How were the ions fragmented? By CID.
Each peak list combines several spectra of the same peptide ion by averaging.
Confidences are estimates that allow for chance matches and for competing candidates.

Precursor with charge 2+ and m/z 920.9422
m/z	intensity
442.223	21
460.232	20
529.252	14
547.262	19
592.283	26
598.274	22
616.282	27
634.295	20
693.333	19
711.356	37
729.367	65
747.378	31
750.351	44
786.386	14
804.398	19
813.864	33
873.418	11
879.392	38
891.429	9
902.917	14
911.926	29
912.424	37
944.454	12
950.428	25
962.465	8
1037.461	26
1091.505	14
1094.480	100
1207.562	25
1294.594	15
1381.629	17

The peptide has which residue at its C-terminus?
K = lysine.

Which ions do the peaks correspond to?
y5 at 592.283, y6 +T at 693.333, y7 +G at 750.351, y8 +E at 879.392, y9 +A at 950.428, y10 +S at 1037.461, y11 +G at 1094.480, y12 +I at 1207.562, y13 +S at 1294.594, y14 +S at 1381.629, y17 2+ +SSA at 813.864, b5 at 460.232, b6 +S at 547.262, b7 +S at 634.295, b8 +I at 747.378, b9 +G at 804.398, b10 +S at 891.429, b11 +A at 962.465, b12 +E at 1091.505, b5-H2O at 442.223, b6-H2O at 529.252, b7-H2O at 616.282, b8-H2O at 729.367, b9-H2O at 786.386, b10-H2O at 873.418, b11-H2O at 944.454, prec-H2O 2+ at 911.926, prec-NH3 2+ at 912.424

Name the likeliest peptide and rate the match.
TISSASSIGSAEGTSEQTK
Estimated probability: 99%
Competing matches: none

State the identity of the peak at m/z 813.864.
Peak at m/z 813.864, assigned y17 2+: the last 17 residues (SSASSIGSAEGTSEQTK), charge 2+.

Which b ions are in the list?
b5, b6, b7, b8, b9, b10, b11 and b12.

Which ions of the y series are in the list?
y5, y6, y7, y8, y9, y10, y11, y12, y13, y14 and y17.

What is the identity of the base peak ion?
The peak at m/z 1094.480 belongs to y11, i.e. the last 11 residues (GSAEGTSEQTK), charge 1+.